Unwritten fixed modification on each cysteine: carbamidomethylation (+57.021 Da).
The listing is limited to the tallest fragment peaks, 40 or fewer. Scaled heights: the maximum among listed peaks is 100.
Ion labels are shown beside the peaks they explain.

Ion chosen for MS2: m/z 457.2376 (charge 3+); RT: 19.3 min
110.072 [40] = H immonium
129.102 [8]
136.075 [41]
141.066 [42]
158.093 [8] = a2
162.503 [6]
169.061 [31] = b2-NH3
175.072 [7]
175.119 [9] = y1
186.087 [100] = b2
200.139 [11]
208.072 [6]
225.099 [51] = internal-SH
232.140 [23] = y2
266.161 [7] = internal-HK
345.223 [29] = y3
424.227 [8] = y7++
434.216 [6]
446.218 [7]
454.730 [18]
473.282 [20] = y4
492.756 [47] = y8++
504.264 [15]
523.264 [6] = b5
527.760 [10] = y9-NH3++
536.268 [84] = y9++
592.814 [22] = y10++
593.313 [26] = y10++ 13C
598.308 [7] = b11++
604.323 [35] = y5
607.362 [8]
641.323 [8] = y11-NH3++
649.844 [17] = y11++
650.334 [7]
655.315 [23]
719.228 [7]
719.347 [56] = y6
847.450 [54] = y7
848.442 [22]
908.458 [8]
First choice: ANISHKDMQLGR
Chance of being right: 99%
Alternative assignments: none
Modified residues: none | Theoretical neutral mass: 1368.6932 Da | Backbone bonds with an ion: 11 of 11 | Source protein: Complement C5 (C5, P01031) | Protein's organism: Homo sapiens | Measured neutral mass: 1368.691 Da | Residues the ladder does not order: none

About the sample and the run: Taxonomy: Homo sapiens. Experimental condition: material: UPS1 protein standard spike-in; dose: 600 fmol UPS1; method: Q Exactive shotgun LC-MS/MS. Proteolysis was carried out with trypsin. Fragmented by HCD.